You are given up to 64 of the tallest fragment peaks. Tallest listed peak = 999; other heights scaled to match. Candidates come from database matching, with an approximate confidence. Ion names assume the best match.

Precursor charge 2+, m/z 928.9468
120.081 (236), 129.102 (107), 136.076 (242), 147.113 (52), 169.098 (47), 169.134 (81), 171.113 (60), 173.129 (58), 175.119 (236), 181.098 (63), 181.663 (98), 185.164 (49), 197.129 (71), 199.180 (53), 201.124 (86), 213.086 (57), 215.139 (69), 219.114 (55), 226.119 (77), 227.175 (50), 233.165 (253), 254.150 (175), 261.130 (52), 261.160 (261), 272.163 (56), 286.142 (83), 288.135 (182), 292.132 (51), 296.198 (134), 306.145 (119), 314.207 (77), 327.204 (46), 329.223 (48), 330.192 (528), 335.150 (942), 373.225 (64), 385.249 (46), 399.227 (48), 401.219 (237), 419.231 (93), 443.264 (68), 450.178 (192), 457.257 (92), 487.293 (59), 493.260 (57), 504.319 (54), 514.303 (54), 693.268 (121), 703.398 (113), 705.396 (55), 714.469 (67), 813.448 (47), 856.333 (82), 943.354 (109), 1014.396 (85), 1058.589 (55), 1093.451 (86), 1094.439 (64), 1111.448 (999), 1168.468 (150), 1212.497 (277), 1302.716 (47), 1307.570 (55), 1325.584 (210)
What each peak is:
1111.45 y10
335.15 y2
1212.50 y11
261.16 b2
233.17 a2
136.08 immonium Y
401.22 b4-18
175.12 y1
120.08 immonium F
1325.58 y12
450.18 y3
288.14 internal FAS-18
254.15 internal ASL-18
296.20 internal SLL-18
693.27 y6
306.15 internal FAS
943.35 y8
419.23 b4
201.12 internal SL
1014.40 y9
856.33 y7
314.21 internal SLL
197.13 internal LT-18
215.14 internal LT
173.13 internal SL-28
272.16 internal ASL
219.11 internal FA
1307.57 y12-18
514.30 b5-18
199.18 internal LL-28
292.13 internal YGA
227.18 internal LL
169.10 internal PA
What it could be: {"IFASLLTPASYGADDC[+57.0215]R": "99%"}
Theoretical neutral mass: 1855.8774 Da | Stretches of unproven order: I1-F2, A3-S4, G12-D14

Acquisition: The sample was prepared from Mycobacterium tuberculosis H37Rv. Digestion of the proteins employed trypsin. The mass spectrometer was Orbitrap Eclipse.